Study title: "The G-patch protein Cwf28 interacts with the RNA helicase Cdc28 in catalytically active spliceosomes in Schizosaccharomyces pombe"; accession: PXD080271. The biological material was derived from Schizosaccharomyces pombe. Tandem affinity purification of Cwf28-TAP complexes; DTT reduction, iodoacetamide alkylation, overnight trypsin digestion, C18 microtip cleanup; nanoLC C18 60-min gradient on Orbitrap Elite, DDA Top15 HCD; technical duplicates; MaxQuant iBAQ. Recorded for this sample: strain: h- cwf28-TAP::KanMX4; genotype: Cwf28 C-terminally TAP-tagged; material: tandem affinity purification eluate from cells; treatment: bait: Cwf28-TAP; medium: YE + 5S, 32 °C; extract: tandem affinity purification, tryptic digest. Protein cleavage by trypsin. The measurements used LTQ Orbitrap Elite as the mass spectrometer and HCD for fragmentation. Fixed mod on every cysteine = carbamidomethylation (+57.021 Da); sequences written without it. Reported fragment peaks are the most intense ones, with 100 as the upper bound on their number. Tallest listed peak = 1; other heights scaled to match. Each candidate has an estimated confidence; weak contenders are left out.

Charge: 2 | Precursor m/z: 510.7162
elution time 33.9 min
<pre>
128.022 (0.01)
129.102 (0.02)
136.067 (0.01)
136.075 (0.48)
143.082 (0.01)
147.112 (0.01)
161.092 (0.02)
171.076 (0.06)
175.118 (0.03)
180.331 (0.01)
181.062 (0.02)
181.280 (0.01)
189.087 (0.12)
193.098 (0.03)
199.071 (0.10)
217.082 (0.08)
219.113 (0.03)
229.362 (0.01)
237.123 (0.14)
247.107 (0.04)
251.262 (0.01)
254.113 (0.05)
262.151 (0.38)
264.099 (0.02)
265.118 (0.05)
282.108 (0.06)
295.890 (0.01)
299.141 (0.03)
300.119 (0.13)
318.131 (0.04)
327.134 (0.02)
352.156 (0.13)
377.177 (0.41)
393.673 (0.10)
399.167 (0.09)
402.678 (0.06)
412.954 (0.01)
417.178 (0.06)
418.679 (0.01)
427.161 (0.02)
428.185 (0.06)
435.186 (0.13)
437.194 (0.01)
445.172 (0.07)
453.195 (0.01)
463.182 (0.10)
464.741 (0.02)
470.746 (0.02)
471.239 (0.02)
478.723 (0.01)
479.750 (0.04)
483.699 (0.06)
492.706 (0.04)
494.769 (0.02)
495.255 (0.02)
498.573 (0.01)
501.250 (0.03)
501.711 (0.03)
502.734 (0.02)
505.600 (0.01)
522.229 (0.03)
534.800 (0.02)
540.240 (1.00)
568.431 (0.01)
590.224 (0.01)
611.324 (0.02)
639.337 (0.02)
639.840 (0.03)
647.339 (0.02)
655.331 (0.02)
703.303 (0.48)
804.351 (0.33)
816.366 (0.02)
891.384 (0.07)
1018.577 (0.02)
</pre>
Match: ESTYYDSR, 99%
Modifications: none | Chemical formula: C43H61N11O18 | Bonds covered: 7 of 7 | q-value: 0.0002 | Source protein: PWI domain-containing protein C825.05c (SPCC825.05c, Q9USH5) | Observed mass: 1019.418 Da
Labelled peaks: y4 at 540.240; Imm-Y at 136.075; y5 at 703.303; y3 at 377.177; y2 at 262.151; y6 at 804.351; int(TY-CO) at 237.123; y5^2+ at 352.156; b3-H2O at 300.119; a2 at 189.087; b2-H2O at 199.071; y6-H2O^2+ at 393.673; b4-H2O at 463.182; b2 at 217.082; y7 at 891.384; y6^2+ at 402.678; int(TY) at 265.118; int(TY-H2O) at 247.107; b3 at 318.131; precursor-H2O^2+ at 501.711; y1 at 175.118; int(YY-CO) at 299.141; y4-H2O at 522.229; int(YY) at 327.134; y7-H2O^2+ at 437.194